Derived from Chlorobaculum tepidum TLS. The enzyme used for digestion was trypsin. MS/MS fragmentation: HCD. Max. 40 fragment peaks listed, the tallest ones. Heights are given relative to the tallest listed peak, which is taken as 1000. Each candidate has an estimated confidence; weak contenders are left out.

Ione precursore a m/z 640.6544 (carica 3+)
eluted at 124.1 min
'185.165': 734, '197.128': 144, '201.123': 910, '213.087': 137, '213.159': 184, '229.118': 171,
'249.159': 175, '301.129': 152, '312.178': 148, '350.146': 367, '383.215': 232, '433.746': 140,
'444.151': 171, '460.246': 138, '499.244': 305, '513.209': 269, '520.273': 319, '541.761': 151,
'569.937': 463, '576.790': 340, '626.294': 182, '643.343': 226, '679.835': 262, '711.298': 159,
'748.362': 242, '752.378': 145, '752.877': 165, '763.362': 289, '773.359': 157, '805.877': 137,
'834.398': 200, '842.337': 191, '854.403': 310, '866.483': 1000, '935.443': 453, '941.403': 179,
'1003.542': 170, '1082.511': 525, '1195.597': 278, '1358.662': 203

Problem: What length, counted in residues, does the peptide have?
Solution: Residue count: 16.

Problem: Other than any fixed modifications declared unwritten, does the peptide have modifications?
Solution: No modification to report.

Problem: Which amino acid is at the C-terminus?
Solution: R = arginine.

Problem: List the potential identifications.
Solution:
- VLPDHYIFTANEHAHR	near certain

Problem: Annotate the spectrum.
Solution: 185.165 (a2); 1082.511 (y9); 569.937 (y14³⁺); 935.443 (y8); 350.146 (internal PDH); 520.273 (y4); 854.403 (y14²⁺); 763.362 (y6); 1195.597 (y10); 513.209 (internal PDHY); 679.835 (y11²⁺); 748.362 (y12²⁺); 383.215 (y3); 1358.662 (y11); 834.398 (y7); 213.159 (b2); 626.294 (internal PDHYI); 773.359 (internal PDHYIF); 301.129 (internal HY); 541.761 (y9²⁺); 312.178 (y2); 213.087 (internal PD); 805.877 (y13²⁺)